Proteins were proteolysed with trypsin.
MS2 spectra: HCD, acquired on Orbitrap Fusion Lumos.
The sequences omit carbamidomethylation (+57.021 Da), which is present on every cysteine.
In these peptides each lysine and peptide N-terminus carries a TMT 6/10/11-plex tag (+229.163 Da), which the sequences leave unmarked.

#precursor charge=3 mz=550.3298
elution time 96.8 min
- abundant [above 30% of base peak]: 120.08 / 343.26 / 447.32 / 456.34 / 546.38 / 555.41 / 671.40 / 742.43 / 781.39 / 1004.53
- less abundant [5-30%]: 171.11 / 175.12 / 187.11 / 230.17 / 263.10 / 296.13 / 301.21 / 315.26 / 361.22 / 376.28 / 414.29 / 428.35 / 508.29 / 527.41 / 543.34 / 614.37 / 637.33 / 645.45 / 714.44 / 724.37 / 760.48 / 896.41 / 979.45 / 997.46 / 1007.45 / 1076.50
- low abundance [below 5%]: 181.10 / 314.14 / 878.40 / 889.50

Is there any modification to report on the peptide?
Modifications to report: none.

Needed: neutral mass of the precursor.
That works out to 1647.968 Da: (m/z − 1.00728) × 3.

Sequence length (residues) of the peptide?
The peptide is 12 residues long.

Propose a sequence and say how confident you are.
ALEAGAFDVVAK, probability 0.99

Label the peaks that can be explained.
F immonium 120.08; internal VA 171.11; tag ion 230.17; internal FD 263.10; b1 301.21; y1 376.28; b2 414.29; y2 447.32; b3 543.34; y3 546.38; b4 614.37; y4 645.45; b5 671.40; a6 714.44; b6 742.43; y5 760.48; b7 889.50; b8 1004.53

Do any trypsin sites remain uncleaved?
Count: 0.